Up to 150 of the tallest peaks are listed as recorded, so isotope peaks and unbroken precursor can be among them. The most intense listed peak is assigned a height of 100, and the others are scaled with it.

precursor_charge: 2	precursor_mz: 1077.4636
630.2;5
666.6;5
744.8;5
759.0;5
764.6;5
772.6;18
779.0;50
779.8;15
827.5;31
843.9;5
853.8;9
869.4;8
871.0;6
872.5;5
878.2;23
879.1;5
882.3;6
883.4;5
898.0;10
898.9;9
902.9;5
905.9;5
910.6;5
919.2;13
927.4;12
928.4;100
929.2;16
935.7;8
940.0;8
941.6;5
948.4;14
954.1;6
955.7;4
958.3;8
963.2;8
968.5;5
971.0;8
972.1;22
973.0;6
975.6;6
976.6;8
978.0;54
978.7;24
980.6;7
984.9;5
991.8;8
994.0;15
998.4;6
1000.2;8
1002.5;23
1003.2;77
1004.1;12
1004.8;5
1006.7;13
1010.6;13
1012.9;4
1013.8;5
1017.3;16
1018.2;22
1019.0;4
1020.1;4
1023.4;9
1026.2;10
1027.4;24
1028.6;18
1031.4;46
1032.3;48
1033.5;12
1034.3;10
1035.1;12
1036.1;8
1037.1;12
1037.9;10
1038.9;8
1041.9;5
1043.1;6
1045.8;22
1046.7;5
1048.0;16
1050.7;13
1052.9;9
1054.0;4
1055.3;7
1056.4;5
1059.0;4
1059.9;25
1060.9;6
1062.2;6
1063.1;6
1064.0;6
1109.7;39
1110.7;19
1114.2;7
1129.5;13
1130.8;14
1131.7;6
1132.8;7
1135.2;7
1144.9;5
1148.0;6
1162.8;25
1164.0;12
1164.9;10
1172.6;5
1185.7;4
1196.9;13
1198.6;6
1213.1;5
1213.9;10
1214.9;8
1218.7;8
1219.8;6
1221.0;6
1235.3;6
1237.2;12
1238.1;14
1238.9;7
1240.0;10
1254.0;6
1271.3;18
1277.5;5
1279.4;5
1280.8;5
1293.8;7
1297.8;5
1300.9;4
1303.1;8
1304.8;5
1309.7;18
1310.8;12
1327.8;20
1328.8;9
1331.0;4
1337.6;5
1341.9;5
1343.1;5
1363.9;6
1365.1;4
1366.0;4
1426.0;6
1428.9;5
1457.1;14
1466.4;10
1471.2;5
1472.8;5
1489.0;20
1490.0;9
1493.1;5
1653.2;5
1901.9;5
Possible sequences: no confident match

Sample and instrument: The sample under study is from Selaginella moellendorffii. Digestion was done with trypsin. What were the spectra measured on? Orbitrap Fusion Lumos. Fragment masses are of low resolution, good to about 0.5 m/z.